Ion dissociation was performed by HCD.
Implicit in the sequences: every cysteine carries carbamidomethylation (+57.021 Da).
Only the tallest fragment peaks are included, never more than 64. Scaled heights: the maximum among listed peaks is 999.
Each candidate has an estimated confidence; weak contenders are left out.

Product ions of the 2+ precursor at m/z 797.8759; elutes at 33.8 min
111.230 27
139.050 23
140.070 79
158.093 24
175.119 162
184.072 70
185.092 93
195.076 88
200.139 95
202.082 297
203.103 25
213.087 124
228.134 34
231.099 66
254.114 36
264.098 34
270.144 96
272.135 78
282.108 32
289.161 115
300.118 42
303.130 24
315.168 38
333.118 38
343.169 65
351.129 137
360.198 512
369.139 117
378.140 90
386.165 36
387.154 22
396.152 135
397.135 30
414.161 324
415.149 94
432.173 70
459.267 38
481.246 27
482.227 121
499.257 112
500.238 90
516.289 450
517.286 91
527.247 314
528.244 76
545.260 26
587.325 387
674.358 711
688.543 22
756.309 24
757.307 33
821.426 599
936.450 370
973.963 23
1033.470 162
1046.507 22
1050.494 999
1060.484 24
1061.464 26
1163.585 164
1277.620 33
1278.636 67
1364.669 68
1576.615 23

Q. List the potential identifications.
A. ETSNINDFSAGVANR (confidence 0.99)

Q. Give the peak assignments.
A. 158.093: y1-NH3, 175.119: y1, 184.072: int. SN-H2O, 200.139: int. NI-CO, 202.082: int. SN, 203.103: a2, 213.087: b2-H2O, 228.134: int. NI, 231.099: b2, 272.135: y2-NH3, 289.161: y2, 300.118: b3-H2O, 303.130: int. TSN, 315.168: int. SNI, 343.169: y3-NH3, 360.198: y3, 414.161: b4-H2O, 415.149: b4-NH3, 432.173: b4, 459.267: y4, 499.257: y5-NH3, 516.289: y5, 527.247: b5-H2O, 545.260: b5, 587.325: y6, 674.358: y7, 756.309: b7-H2O, 757.307: b7-NH3, 821.426: y8, 936.450: y9, 1033.470: y10-NH3, 1050.494: y10, 1163.585: y11, 1277.620: y12